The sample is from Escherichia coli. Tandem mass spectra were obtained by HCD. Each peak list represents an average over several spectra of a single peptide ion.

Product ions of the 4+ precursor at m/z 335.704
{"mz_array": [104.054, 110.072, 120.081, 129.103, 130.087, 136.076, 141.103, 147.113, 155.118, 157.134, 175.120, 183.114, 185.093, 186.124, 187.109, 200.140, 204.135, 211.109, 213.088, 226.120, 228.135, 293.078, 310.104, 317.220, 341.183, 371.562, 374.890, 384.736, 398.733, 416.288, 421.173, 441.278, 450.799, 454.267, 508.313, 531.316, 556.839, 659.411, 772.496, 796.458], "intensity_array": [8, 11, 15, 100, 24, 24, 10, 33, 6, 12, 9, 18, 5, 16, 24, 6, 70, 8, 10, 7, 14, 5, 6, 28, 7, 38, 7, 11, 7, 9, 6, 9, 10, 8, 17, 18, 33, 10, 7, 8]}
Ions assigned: 129.103: y1-18; 204.135: y2; 371.562: y10(3+); 147.113: y1; 556.839: y10(2+); 317.220: y3; 130.087: y1-17; 187.109: y2-17; 531.316: y5; 508.313: y9(2+); 186.124: y2-18; 228.135: b2; 659.411: y6; 213.088: internal PD; 450.799: y8(2+); 416.288: y4; 211.109: b2-17; 454.267: internal PDKI; 341.183: internal PDK; 772.496: y7; 200.140: a2; 185.093: internal PD-28
Best candidate: INPDKIKDVIGK, 0.99
Mods: none
Molecular formula: C60H106N16O18
From protein: Polyribonucleotide nucleotidyltransferase (pnp, P05055)
Location: 560-571
Residues the ladder does not order: I1-N2